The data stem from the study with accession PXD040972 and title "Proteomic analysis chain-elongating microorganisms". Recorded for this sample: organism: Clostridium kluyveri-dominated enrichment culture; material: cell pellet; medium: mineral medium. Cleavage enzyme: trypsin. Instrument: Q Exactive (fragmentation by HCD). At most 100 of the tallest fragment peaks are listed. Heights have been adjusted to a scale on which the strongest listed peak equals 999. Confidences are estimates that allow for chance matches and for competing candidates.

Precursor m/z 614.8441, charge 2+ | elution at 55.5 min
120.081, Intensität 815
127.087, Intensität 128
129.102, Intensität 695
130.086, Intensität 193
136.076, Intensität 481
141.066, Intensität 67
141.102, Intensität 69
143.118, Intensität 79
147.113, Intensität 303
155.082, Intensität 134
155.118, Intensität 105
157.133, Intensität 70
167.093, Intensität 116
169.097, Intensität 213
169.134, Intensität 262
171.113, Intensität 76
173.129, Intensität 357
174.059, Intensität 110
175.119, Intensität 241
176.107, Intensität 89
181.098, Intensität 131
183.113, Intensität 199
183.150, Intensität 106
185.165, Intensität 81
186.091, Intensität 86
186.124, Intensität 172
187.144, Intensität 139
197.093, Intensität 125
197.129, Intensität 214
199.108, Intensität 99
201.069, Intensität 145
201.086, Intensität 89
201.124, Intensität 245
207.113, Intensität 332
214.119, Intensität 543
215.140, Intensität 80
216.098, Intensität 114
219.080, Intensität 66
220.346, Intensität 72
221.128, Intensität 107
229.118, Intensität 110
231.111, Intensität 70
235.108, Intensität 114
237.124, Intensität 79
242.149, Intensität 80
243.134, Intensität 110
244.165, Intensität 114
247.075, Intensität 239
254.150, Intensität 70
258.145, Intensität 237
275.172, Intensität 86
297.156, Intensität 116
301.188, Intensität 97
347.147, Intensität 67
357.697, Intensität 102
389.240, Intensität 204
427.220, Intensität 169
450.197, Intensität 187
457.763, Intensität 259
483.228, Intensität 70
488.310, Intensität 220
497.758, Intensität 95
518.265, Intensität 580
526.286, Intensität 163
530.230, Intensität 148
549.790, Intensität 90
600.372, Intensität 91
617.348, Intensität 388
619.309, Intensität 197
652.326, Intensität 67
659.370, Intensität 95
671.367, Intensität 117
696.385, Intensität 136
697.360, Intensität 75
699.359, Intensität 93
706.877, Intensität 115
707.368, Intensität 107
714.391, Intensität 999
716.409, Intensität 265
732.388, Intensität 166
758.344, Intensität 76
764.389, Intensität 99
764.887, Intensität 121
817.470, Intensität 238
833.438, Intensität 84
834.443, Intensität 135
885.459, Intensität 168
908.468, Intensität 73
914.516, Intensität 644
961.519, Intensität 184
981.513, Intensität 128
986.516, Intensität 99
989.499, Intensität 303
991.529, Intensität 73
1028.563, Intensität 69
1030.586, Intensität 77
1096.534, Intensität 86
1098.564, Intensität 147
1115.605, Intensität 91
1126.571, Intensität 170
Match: LSNPTVEVLEK (near certain, 99%)
Theoretical neutral mass: 1227.6711 Da; Precursor mass error: +2.1 ppm; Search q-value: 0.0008; Order taken from the database: L9-E10
Explained peaks: 147.113: y1 +K, 389.240: y3 +LE, 488.310: y4 +V, 617.348: y5 +E, 716.409: y6 +V, 817.470: y7 +T, 914.516: y8 +P, 457.763: y8(2+), 1028.563: y9 +N, 1115.605: y10 +S, 201.124: b2 +LS, 129.102: y1-H2O, 130.086: y1-NH3, 258.145: y2-H2O, 1098.564: y10-NH3, 549.790: y10-NH3(2+), 183.113: b2-H2O, 297.156: b3-H2O, 173.129: a2, 427.220: internal PTVE, 526.286: internal PTVEV